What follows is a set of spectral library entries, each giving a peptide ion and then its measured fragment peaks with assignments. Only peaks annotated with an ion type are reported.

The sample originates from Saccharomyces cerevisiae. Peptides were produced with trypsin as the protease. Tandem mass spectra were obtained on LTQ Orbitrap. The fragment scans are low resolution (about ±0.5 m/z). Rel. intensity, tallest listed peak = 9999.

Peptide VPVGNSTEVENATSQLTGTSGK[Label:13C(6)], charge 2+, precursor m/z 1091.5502
449.2[2588][b5-H2O]  669.4[4137][y7]  766.3[1172][b8-H2O]  767.4[2478][b8-NH3]  780.6[1523][y8-NH3]  784.4[2483][b8]  797.5[1922][y8]  865.4[1160][b9-H2O]
866.5[2878][b9-NH3 or y9-H2O]  883.3[2701][b9]  884.4[7652][y9]  885.6[1702][y9 iso1]  943.9[1033][y19^2]  967.6[1098][y10-H2O]  985.6[7087][y10]  986.6[1225][y10 iso1]
994.3[1303][b10-H2O]  1012.3[3382][b10]  1042.3[8592][y21^2]  1056.6[5320][y11]  1057.7[1068][y11 iso1]  1126.6[1062][b11]  1152.7[1365][y12-H2O]  1153.7[1077][y12-H2O iso1]
1170.6[9999][y12]  1171.6[3056][y12 iso1]  1180.5[1809][b12-NH3]  1197.4[2065][b12]  1280.5[1543][b13-H2O]  1281.5[3143][b13-NH3 or y13-H2O]  1299.7[8931][y13]  1300.7[4738][y13 iso1]
1380.7[1001][y14-H2O]  1398.5[8494][y14]  1399.7[3092][y14 iso1]  1495.5[991][b15-H2O]  1513.6[1187][b15]  1527.7[3269][y15]  1528.7[991][y15 iso1]  1628.7[3027][y16]
1629.8[1304][y16 iso1]  1715.6[4026][y17]  1716.6[3217][y17 iso1]  1886.8[2472][y19]  1887.8[1005][y19 iso1]
Certainty: near certain, 99%